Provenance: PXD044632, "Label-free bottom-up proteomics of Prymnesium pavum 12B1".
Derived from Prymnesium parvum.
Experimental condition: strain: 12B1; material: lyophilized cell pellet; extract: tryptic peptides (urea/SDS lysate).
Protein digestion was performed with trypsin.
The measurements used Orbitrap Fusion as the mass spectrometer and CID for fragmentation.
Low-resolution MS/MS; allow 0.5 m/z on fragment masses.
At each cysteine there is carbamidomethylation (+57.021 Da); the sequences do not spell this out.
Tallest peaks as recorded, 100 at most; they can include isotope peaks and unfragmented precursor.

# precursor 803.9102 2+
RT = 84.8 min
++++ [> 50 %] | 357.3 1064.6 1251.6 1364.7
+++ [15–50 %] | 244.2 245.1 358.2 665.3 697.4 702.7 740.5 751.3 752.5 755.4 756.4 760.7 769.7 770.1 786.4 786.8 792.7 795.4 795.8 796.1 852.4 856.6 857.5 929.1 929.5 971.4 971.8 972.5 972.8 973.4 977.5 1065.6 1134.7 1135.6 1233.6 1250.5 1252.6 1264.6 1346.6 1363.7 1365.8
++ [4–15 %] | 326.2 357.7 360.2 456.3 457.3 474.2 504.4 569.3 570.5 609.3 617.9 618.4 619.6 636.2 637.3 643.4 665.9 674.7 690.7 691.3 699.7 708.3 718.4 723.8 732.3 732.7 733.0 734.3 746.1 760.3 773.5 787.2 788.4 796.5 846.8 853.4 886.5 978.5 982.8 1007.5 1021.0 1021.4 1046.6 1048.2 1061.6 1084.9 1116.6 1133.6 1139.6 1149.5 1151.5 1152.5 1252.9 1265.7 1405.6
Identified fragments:
- y2, 244.2
- y3, 357.3
- y4, 456.3
- y5, 569.3
- y7, 755.4
- y8, 856.6
- y10, 1134.7
- b5, 636.2
- b6, 751.3
- b7, 852.4
- b10, 1151.5
- b11, 1250.5
- b12, 1363.7
- y10-H2O, 1116.6
- b3-H2O, 326.2
- b10-H2O, 1133.6
- parent-H2O++, 795.4
- parent-NH3++, 795.8
- y7 13C, 756.4
- b10 13C, 1152.5
Top hit: LTEEYDTGELVLPK
Posterior probability: 99%
Chemical formula: C72H115N15O26 | Monoisotopic mass: 1605.8138 Da | Precursor mass error: -4.9 ppm | Share of listed intensity explained: 25% | Bonds covered: 8 of 13